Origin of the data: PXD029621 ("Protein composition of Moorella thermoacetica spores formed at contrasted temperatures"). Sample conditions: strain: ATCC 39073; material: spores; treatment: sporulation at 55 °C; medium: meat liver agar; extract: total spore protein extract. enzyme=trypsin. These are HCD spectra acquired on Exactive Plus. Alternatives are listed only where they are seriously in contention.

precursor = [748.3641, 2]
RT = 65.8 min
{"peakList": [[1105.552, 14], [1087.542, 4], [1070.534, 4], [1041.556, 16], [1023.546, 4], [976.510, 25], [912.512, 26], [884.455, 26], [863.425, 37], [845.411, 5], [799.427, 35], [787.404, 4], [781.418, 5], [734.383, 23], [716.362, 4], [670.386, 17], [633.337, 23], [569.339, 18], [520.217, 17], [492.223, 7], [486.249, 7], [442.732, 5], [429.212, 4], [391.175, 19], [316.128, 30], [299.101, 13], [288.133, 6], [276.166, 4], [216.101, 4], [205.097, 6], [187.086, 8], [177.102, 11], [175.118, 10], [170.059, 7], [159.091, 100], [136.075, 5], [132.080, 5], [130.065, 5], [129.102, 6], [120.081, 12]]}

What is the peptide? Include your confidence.
GFWEIETPM(+15.99)LTR (prob. 0.99)

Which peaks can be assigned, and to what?
ion	m/z
imm. F	120.081
imm. W	159.091
y1	175.118
a2	177.102
b2-H2O	187.086
b2	205.097
y2	276.166
int WE-CO	288.133
int WE	316.128
b3	391.175
int WEI	429.212
a4	492.223
b4	520.217
y5-CH4SO	569.339
y5	633.337
y6-CH4SO	670.386
prec-CH4SO^2	716.362
y6	734.383
y7-CH4SO	799.427
y7-H2O	845.411
y7	863.425
y8-CH4SO	912.512
y8	976.510
y9-CH4SO	1041.556
y9-H2O	1087.542
y9	1105.552